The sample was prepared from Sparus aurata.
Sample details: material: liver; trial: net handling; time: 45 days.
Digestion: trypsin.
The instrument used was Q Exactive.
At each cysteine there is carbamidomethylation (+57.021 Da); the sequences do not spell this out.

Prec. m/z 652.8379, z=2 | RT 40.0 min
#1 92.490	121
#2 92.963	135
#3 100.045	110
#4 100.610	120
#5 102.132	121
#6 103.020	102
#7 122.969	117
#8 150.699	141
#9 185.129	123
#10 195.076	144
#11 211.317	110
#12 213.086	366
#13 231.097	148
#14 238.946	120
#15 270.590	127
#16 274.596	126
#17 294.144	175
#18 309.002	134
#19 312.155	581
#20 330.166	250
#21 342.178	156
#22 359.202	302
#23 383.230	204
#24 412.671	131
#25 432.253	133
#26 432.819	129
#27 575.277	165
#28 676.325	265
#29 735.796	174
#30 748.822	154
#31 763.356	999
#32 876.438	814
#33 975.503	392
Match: ETVVLSTSEPSR, 99%
Modifications: none
Precursor mass error: -0.5 ppm
Intensity explained: 60%
Protein's organism: Sparus aurata
Residues whose order the peaks leave open: E1-T2, S8-E9, P10-R12
Fragment matches:
#1 92.490	121 <unknown>
#2 92.963	135 <unknown>
#3 100.045	110 <unknown>
#4 100.610	120 <unknown>
#5 102.132	121 <unknown>
#6 103.020	102 <unknown>
#7 122.969	117 <unknown>
#8 150.699	141 <unknown>
#9 185.129	123 <unknown>
#10 195.076	144 <unknown>
#11 211.317	110 <unknown>
#12 213.086	366 <b2-H2O>
#13 231.097	148 <b2>
#14 238.946	120 <unknown>
#15 270.590	127 <unknown>
#16 274.596	126 <unknown>
#17 294.144	175 <unknown>
#18 309.002	134 <unknown>
#19 312.155	581 <b3-H2O>
#20 330.166	250 <b3>
#21 342.178	156 <y3-NH3>
#22 359.202	302 <y3>
#23 383.230	204 <unknown>
#24 412.671	131 <unknown>
#25 432.253	133 <unknown>
#26 432.819	129 <unknown>
#27 575.277	165 <y5>
#28 676.325	265 <y6>
#29 735.796	174 <unknown>
#30 748.822	154 <unknown>
#31 763.356	999 <y7>
#32 876.438	814 <y8>
#33 975.503	392 <y9>